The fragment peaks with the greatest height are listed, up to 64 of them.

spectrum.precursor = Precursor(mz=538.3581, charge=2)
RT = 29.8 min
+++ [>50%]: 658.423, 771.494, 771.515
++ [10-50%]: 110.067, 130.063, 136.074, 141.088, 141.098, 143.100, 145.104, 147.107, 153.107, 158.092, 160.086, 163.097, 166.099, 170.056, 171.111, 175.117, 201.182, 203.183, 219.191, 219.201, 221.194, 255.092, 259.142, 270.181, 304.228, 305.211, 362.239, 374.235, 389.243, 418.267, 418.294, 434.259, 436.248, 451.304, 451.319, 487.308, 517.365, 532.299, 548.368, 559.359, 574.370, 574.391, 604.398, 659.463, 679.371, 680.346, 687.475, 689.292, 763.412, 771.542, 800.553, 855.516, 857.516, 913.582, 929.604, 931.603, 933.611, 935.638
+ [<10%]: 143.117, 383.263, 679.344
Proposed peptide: (itraq8)-IVGIITR
How sure: high
Could also be: none close
PTMs: an iTRAQ 8-plex tag on the N-terminus
Monoisotopic mass: 1074.7068 Da
Precursor error: -4.8 ppm
Bond coverage: 6 of 6
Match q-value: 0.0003
Taxon: Thermococcus eurythermalis
Measured neutral mass: 1074.702 Da
Residues the ladder does not order: none
Ions assigned: 175.117 y1, 389.243 y3, 559.359 y5, 658.423 y6, 418.294 b1, 517.365 b2, 574.391 b3, 687.475 b4, 800.553 b5, 158.092 y1-NH3, 259.142 y2-NH3, 270.181 internal VGI, 383.263 internal VGII, 305.211 intact tag

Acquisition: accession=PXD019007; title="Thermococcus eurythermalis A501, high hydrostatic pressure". Biological source: Thermococcus eurythermalis. Cells lysed in urea/thiourea/CHAPS, reduced, alkylated, acetone precipitated, trypsin digested, 8-plex iTRAQ labelled, pooled, SCX fractionated into 20 fractions; nano-LC C18 35 min gradient, TripleTOF 5600 IDA. Protease: trypsin. Tandem mass spectra were obtained on TripleTOF 5600.